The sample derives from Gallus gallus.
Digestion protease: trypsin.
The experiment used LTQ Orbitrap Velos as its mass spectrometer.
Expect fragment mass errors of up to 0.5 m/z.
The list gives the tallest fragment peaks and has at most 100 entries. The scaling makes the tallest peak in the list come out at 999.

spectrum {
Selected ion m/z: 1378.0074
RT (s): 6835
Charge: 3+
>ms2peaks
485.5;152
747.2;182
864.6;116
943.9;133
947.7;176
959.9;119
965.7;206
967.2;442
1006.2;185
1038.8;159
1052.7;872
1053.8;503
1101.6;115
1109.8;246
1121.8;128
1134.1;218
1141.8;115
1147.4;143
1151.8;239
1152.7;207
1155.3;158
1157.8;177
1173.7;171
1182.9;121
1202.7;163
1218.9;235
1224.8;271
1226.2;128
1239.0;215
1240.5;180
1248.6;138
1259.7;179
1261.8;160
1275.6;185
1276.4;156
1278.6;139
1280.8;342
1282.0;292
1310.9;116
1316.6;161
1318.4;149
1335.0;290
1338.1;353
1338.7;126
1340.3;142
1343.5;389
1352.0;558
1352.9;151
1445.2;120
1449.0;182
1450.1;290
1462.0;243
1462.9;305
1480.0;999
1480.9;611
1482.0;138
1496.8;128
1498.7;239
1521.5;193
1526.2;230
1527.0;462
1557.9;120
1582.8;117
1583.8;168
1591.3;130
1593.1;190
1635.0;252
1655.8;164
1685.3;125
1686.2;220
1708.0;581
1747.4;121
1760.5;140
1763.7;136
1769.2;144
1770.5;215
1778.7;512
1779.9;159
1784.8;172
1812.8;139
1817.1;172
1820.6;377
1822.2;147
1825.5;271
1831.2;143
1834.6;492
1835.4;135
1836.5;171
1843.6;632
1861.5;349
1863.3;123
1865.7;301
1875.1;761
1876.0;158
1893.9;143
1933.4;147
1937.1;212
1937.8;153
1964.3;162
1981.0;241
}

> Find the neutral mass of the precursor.
Neutral mass = 3 × (m/z − 1.00728) = 4131.000 Da.

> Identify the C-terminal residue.
Arginine [R].

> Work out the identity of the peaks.
y7 864.6, y8-18 947.7, y8 965.7, y17^2 967.2, y9 1052.7, y9 13C 1053.8, y20^2 1109.8, y10 1151.8, y10 13C 1152.7, y21^2 1173.7, y11 1280.8, y12 1352.0, y12 13C 1352.9, y13-18 1462.0, y13-17 1462.9, y13 1480.0, y13 13C 1480.9, b13 1582.8, y28^2 1591.3, y14 1593.1, b29^2 1635.0, y30^2 1685.3, b33-18^2 1865.7, y17 1933.4

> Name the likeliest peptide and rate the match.
LM[Oxidation]SDDWSTERPFTGFQLGDILNIQAEVSTENHVPLR
Match confidence: 0.98
Next best: none in contention